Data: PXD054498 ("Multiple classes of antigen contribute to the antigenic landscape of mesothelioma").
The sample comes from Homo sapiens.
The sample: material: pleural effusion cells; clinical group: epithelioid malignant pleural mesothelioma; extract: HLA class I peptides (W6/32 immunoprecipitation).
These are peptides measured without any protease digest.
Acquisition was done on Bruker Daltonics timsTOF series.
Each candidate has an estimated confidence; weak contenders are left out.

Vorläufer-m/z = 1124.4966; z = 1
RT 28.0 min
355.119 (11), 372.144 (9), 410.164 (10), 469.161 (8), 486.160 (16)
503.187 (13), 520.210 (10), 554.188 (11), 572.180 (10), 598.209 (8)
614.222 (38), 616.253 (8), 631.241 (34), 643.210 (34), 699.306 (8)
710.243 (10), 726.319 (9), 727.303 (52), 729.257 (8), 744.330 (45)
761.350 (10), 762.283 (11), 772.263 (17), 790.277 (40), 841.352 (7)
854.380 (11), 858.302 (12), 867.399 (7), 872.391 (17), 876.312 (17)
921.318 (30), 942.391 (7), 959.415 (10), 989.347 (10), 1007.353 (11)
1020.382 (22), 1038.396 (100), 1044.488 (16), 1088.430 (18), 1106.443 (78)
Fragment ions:
y7+ 867.399
b3+ 372.144
b4+ 503.187
b5+ 631.241
b6+ 744.330
b7+ 872.391
b8+ 959.415
b4-NH3+ 486.160
b5-NH3+ 614.222
b6-H2O+ 726.319
b6-NH3+ 727.303
b7-H2O+ 854.380
b8-NH3+ 942.391
Hits:
- QENMQIQSF (almost certain)
Modified residues: none
Formula: C47H73N13O17S
Calculated monoisotopic mass: 1123.4968 Da
Bond coverage: 7 of 8
Protein: Spatacsin (SPG11, Q96JI7)
Location: 805-813
Organism: Homo sapiens
Residues the ladder does not order: Q1-E2